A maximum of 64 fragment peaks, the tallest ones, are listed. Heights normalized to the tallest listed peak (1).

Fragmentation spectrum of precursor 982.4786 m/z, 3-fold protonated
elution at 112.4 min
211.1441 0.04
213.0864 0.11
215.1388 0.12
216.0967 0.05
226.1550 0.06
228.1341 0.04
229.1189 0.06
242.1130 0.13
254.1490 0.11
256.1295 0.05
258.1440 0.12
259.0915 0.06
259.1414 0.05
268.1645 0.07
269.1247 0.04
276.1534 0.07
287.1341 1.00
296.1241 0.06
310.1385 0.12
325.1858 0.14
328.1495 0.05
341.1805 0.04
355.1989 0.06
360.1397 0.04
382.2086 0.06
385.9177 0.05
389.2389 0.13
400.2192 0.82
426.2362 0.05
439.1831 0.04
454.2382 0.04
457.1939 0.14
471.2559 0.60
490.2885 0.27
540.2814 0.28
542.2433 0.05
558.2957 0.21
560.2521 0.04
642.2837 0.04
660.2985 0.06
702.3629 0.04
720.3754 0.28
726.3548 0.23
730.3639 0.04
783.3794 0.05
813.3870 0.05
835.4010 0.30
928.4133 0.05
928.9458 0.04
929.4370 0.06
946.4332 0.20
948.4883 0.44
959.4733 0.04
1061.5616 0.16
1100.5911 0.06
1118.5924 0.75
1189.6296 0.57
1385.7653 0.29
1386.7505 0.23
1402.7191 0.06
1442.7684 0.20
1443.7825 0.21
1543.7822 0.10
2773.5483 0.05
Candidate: [Carbamidomethyl]-TQLASWSDPTEETGPVAGILDTETLEK (0.75)
Neutral mass: 2944.414 Da
Marked peaks: {"y2 +EK": 276.1534, "y3 +L": 389.2389, "y4 +T": 490.2885, "y6 +TE": 720.3754, "y7 +D": 835.4010, "y8 +L": 948.4883, "y9 +I": 1061.5616, "y10 +G": 1118.5924, "y11 +A": 1189.6296, "y13 +PV": 1385.7653, "y14 +G": 1442.7684, "b2 +[Carbamidomethyl]-TQ": 287.1341, "b3 +L": 400.2192, "b4 +A": 471.2559, "b5 +S": 558.2957, "b8 +WSD": 946.4332, "y2-H2O": 258.1440, "y6-H2O": 702.3629, "y10-H2O": 1100.5911, "b2-H2O": 269.1247, "b3-H2O": 382.2086, "b5-H2O": 540.2814, "b6-H2O": 726.3548, "b7-H2O": 813.3870, "b8-H2O": 928.4133, "a2": 259.1414, "internal DP": 213.0864, "internal TL": 215.1388, "internal VAG": 228.1341, "internal LD": 229.1189, "internal GPV": 254.1490, "internal TGP": 256.1295, "internal EE": 259.0915, "internal PVA": 268.1645, "internal PTE-H2O": 310.1385, "internal GPVA": 325.1858, "internal PTE": 328.1495, "internal TGPV": 355.1989, "internal TEE": 360.1397, "internal PTEE": 457.1939, "y14 iso1": 1443.7825}

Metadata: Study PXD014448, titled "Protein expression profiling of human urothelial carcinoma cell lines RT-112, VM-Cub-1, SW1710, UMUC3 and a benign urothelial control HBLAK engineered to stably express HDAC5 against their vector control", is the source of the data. The sample under study is from Homo sapiens. Sample details: strain: HBLAK; material: cultured cells; genotype: empty vector control; health: benign urothelial; medium: CnT-Prime epithelial culture medium. The protease here was trypsin. Spectra were acquired by HCD fragmentation; the instrument was Q Exactive.